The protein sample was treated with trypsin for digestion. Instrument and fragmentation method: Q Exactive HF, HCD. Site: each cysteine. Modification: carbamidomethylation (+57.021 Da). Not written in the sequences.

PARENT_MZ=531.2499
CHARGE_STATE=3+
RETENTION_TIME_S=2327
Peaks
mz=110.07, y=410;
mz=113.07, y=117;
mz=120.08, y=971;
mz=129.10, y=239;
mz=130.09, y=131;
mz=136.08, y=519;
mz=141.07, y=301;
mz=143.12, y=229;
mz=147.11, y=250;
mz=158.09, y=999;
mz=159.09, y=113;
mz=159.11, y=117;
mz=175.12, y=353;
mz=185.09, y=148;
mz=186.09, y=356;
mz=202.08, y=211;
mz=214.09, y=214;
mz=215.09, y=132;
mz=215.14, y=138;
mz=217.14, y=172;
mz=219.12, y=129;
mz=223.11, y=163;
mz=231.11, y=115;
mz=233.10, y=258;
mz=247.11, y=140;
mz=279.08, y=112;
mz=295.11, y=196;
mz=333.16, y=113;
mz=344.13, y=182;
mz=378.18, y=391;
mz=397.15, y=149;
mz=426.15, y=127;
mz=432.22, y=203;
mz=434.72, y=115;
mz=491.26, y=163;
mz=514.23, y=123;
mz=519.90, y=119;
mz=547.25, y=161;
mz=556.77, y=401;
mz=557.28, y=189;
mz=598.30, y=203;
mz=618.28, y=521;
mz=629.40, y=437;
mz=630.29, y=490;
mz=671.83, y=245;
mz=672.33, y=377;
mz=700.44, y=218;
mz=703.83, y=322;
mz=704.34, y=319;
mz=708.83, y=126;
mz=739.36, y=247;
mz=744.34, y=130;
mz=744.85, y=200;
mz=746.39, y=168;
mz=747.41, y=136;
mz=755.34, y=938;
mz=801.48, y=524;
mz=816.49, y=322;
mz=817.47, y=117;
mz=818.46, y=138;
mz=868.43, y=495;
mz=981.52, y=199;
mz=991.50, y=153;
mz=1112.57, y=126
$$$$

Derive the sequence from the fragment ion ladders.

The precursor ion (m/z 531.2499, charge 3+) has a neutral mass of 1590.728 Da.

y ladder as read from the C-terminus, with water plus a proton (19.018) as the base:
y1 175.12: +156.10 = R
y3 432.22: +257.10 = maybe A + W, or C(+57.02) + P, or E + Q; order not shown
y4 547.25: +115.03 = D
y5 618.28: +71.03 = A
y6 755.34: +137.06 = H
y7 868.43: +113.09 = L/I
y8 981.52: +113.09 = L/I
y9 1112.57: +131.05 = M
Going from the last y ion to the whole peptide (MH+): 479.17 = an unassigned stretch

In the b series, reading runs from the N-terminus and begins at a proton (1.007):
b2 186.09: +185.08 = maybe A + N, or G + Q; order not shown
b3 333.16: +147.07 = F

Joining the ladders at b 333.16 and y 1112.57: 147.01 = M(+15.99)

From these steps alone: (185.08 Da)FM(ox)MLLHAD(257.10 Da)R. L is written for L/I.

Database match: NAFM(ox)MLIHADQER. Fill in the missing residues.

185.08 Da is NA, whose residues add up to 185.080.
257.10 Da is QE, whose residues add up to 257.101.
Its calculated mass is 1590.728 Da, and the precursor gives 1590.728.

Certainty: fairly high, 90%
Runners-up: NAFMM(ox)LIHADQER - very low, 5%
Annotated peaks for the first candidate:
110.07,immonium H
120.08,immonium F
158.09,a2+
175.12,y1+
186.09,b2+
279.08,int(M(ox)M)
295.11,int(FM(ox))
333.16,b3+
378.18,y6++
426.15,int(FM(ox)M)
432.22,y3+
434.72,y7++
491.26,y8++
547.25,y4+
556.77,y9++
598.30,y10-CH4SO++
618.28,y5+
630.29,y10++
671.83,y11-CH4SO++
672.33,y11-CH4SO++ 13C
703.83,y11++
739.36,y12++
755.34,y6+
868.43,y7+
981.52,y8+
1112.57,y9+